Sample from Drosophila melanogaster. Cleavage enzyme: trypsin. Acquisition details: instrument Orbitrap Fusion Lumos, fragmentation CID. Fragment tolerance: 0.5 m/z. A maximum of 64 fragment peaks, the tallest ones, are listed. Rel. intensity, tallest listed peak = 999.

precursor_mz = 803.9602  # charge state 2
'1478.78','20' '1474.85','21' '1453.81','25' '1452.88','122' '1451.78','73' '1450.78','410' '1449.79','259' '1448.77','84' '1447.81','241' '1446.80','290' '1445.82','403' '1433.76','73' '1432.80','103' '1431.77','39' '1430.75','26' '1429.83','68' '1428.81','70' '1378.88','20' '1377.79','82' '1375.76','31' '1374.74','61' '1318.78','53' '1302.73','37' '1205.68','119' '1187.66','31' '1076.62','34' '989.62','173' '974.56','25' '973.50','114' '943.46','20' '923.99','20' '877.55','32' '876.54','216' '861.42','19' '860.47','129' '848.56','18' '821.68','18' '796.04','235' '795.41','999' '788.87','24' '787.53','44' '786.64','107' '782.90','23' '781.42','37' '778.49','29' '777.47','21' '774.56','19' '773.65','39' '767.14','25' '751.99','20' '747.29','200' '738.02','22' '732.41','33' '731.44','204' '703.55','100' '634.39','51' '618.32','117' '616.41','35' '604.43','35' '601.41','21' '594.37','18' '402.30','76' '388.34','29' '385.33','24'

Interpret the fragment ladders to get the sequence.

The neutral mass calculated from the precursor m/z 803.9602 and charge 2+ is 1605.906 Da.

Reading from the C-terminal end, the y series starts at water plus a proton (19.018):
y? 402.30: +383.28 = a gap, left open
y? 618.32: +216.02 = perhaps C + L/I, or D + T, or E + S (order unknown)
y? 731.44: +113.12 = L/I
y? 860.47: +129.03 = E
y? 973.50: +113.03 = L/I
Subtracting the last y ion from MH+: 633.41 = a gap, left open

Take a proton (1.007) as the start and read the b series from the N-terminus:
b? 634.39: +633.38 = a gap, left open
b? 876.54: +242.15 = perhaps E + L/I, or N + Q (order unknown)
b? 989.62: +113.08 = L/I
b? 1076.62: +87.00 = S
b? 1205.68: +129.06 = E
b? 1318.78: +113.10 = L/I
b? 1432.80: +114.02 = N
The last b ion falls 156.10 short of MH+ minus water, which corresponds to R

Result: <633.38>LELSELNR, incomplete where a mass is shown. I and L are not distinguished.

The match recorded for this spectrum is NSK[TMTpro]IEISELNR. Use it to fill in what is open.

Gap 633.38 -> NSK[TMTpro] (633.377)
Its calculated mass is 1605.901 Da, and the precursor gives 1605.906.

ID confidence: 0.99
Peak identities: 385.33 y3-17; 402.30 y3; 616.41 b3-18; 618.32 y5; 634.39 b3; 703.55 y9^2+; 731.44 y6; 732.41 y6 13C; 747.29 y10^2+ or b4; 795.41 prec-18^2+; 860.47 y7; 861.42 y7 13C; 876.54 b5; 877.55 b5 13C; 973.50 y8; 974.56 y8 13C; 989.62 b6; 1076.62 b7; 1187.66 b8-18; 1205.68 b8; 1318.78 b9; 1432.80 b10; 1433.76 b10 13C; 1474.85 y10-18